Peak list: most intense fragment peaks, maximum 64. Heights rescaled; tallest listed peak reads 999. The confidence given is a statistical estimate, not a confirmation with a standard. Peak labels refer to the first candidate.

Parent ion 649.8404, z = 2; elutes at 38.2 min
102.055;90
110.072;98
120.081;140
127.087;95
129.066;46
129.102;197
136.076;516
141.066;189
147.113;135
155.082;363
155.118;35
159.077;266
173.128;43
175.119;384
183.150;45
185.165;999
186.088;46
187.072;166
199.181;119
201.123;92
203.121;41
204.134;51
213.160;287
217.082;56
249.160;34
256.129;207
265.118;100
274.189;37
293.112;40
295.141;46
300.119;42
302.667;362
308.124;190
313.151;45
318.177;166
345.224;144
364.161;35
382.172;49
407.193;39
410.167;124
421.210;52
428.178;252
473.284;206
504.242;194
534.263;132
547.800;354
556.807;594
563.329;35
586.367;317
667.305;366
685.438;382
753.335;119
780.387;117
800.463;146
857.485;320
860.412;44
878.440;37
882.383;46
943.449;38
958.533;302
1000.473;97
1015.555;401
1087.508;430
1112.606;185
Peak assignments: {"E immonium": 102.055, "a2": 159.077, "y1": 175.119, "b2": 187.072, "a3": 256.129, "y2": 274.189, "int(PGTG)": 313.151, "y3": 345.224, "int(PGTGD)": 428.178, "y4": 473.284, "y11-H2O²⁺": 547.800, "y11²⁺": 556.807, "y6": 685.438, "y7": 800.463, "y8": 857.485, "y9": 958.533, "y10": 1015.555, "y11": 1112.606}
Assignment: GEPGTGDIVQAVR
Conf.: 0.95
Modifications: none; Chemical formula: C54H91N17O20; Monoisotopic mass: 1297.6626 Da; Bonds covered: 10 of 12; Precursor neutral mass: 1297.666 Da; Residues the ladder does not order: G1-E2, I8-V9

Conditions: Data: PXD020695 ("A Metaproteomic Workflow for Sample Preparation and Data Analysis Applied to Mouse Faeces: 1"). Sample details: organism: mouse gut metagenome; material: faeces. Proteins were digested with trypsin. Fragmentation was carried out by HCD, with Q Exactive HF as the instrument.